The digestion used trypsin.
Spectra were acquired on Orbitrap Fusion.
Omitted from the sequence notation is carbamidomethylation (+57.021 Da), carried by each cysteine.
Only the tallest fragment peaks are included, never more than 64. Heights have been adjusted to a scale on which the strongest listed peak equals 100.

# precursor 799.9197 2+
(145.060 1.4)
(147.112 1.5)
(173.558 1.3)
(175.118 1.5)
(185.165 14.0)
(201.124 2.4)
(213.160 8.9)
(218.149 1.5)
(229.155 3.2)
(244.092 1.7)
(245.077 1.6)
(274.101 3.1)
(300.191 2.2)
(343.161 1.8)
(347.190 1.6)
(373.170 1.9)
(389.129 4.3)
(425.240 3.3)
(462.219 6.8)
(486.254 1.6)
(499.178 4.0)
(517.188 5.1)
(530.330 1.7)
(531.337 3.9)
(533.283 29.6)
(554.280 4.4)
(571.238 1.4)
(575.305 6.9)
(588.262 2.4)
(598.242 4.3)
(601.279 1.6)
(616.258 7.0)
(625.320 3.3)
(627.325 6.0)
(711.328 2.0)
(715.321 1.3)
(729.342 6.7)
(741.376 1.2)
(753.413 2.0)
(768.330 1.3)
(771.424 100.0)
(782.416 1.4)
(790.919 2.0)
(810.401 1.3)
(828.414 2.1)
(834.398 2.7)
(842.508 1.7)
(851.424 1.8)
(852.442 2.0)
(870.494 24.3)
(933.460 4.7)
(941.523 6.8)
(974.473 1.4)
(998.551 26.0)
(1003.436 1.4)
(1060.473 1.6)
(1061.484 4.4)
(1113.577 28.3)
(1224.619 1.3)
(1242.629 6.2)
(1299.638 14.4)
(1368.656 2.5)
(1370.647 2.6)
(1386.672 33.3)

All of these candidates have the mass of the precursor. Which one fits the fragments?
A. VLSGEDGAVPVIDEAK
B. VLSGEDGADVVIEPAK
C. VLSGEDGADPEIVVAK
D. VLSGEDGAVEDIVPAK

(A)
A count of matched b and y ions gives 19 for A, 14 for B, 14 for C and 16 for D.

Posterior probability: 0.99
Marked peaks: 771.424 y(7), 1386.672 y(14), 1113.577 y(11), 998.551 y(10), 870.494 y(8), 1299.638 y(13), 185.165 a(2), 213.160 b(2), 575.305 y(5), 462.219 y(4), 941.523 y(9), 729.342 b(8), 1242.629 y(12), 554.280 internal-PVIDE, 389.129 internal-SGED, 425.240 internal-PVID, 625.320 internal-PVIDEA, 274.101 internal-SGE, 1368.656 y(14)-H2O, 201.124 y(2)-NH3, 300.191 b(3), 828.414 b(9), 711.328 b(8)-H2O, 753.413 y(7)-H2O, 790.919 parent-H2O^2, 343.161 internal-DGAV, 244.092 internal-DGA, 601.279 b(6), 245.077 internal-ED, 347.190 y(3), 486.254 b(5), 147.112 y(1), 218.149 y(2), 145.060 internal-SG, 810.401 b(9)-H2O, 1224.619 y(12)-H2O, 741.376 y(15)-H2O^2